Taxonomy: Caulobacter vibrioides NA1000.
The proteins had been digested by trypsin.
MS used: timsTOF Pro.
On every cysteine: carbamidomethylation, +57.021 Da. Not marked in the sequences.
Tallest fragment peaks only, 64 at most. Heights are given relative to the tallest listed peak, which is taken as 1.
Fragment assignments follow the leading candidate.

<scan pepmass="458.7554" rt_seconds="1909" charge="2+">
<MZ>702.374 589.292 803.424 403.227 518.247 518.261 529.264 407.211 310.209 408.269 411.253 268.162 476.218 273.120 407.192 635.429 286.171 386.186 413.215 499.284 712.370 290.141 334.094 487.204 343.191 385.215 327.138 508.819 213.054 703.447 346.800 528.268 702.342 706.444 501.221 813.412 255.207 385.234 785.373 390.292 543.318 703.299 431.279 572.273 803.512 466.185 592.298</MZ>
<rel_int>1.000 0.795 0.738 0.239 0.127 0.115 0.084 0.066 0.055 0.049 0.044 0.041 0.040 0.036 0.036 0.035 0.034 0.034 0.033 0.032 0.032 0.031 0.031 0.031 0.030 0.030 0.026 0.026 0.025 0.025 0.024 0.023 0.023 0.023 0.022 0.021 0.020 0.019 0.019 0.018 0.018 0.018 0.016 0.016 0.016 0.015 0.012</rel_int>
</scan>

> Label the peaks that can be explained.
y2 +DR at 290.141 | y3 +L at 403.227 | y4 +D at 518.261 | y5 +A at 589.292 | y6 +L at 702.374 | y7 +T at 803.424 | y2-17 at 273.120 | y3-18 at 385.215 | y4-17 at 501.221 | y5-17 at 572.273 | b3-18 at 310.209

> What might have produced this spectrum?
ITLADLDR, 99%

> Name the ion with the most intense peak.
m/z 702.374 is identified as y6, representing the last 6 residues (LADLDR), charge 1+.

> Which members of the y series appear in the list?
y2, y3, y4, y5, y6 and y7.